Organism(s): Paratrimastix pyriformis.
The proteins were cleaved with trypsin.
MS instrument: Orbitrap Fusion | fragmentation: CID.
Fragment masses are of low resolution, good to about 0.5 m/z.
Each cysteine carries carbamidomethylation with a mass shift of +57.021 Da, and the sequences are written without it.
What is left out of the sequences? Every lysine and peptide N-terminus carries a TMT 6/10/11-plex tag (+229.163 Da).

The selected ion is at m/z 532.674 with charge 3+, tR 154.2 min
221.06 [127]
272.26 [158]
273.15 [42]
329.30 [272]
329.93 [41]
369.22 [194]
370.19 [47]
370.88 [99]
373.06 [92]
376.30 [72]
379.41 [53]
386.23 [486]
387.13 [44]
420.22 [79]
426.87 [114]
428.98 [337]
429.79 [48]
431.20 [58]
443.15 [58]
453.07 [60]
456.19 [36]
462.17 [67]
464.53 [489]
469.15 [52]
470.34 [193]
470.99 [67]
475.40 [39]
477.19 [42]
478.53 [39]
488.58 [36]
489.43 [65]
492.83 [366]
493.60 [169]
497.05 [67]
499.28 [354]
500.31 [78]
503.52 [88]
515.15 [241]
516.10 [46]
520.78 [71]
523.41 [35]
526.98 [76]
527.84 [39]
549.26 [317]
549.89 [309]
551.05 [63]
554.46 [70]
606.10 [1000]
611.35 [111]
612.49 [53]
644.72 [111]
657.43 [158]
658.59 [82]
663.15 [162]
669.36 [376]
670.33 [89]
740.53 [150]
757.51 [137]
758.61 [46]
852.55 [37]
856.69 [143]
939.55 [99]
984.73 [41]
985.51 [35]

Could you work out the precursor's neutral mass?
The value is 1595.000 Da, the product of (m/z − 1.00728) and 3.

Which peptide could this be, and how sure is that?
LTSLIVAGLLNPR
Match probability: 0.99

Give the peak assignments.
272.26 is y2; 386.23 is y3; 499.28 is y4; 669.36 is y6; 740.53 is y7; 370.88 is y7 2+; 757.51 is b5; 856.69 is b6; 428.98 is b6 2+; 464.53 is b7 2+; 984.73 is b8; 492.83 is b8 2+; 549.26 is b9 2+; 606.10 is b10 2+; 663.15 is b11 2+; 369.22 is y3-NH3; 503.52 is a3; 370.19 is y3-NH3 isotope; 387.13 is y3 isotope; 500.31 is y4 isotope; 670.33 is y6 isotope; 758.61 is b5 isotope

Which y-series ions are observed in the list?
y2, y3, y4, y6 and y7.

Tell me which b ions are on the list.
b5, b6, b7, b8, b9, b10 and b11.